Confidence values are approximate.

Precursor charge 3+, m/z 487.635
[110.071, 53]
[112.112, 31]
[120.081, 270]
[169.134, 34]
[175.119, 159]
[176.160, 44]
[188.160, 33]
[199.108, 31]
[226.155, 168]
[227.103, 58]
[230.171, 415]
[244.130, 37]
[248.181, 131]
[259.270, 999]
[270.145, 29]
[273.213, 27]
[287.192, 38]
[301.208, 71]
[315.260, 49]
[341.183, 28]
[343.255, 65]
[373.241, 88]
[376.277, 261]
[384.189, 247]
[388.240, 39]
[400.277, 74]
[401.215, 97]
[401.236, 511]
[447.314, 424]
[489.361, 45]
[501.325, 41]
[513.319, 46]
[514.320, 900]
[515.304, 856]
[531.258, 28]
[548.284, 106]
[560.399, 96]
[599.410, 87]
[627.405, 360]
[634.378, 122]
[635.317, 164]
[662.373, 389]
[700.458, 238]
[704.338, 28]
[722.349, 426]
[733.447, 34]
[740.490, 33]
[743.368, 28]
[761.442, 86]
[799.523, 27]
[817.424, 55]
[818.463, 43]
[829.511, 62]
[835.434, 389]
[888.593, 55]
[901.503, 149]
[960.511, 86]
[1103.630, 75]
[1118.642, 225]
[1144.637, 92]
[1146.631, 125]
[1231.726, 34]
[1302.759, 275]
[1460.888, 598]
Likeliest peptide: (tmt)-AVDFVGT(-h2o)IAK(tmt)
Match probability: 0.90
Other candidates: -
Theoretical neutral mass: 1459.8804 Da; Intensity explained: 38%; Bonds covered: 9 of 9; Source protein: ATP-dependent RNA helicase DbpA (dbpA, P42305); Position in protein: 418-427; Organism: Bacillus subtilis; Precursor neutral mass: 1459.883 Da; Order taken from the database: none
Peaks accounted for: Imm-F (120.08); whole tag (230.17); a1+ (273.21); b1+ (301.21); y1+ (376.28); b2+ (400.28); y2+ (447.31); b3+ (515.30); y3+ (560.40); a4+ (634.38); b4+ (662.37); y5+ (700.46); a5+ (733.45); b5+ (761.44); y6+ (799.52); b6+ (818.46); b7+ (901.50); prec+ (1460.89)

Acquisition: Sample: Bacillus subtilis PY79. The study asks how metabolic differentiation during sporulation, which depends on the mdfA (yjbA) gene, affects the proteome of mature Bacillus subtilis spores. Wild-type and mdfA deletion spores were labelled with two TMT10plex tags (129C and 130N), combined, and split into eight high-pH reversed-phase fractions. Digest: trypsin. Recorded on Orbitrap Fusion.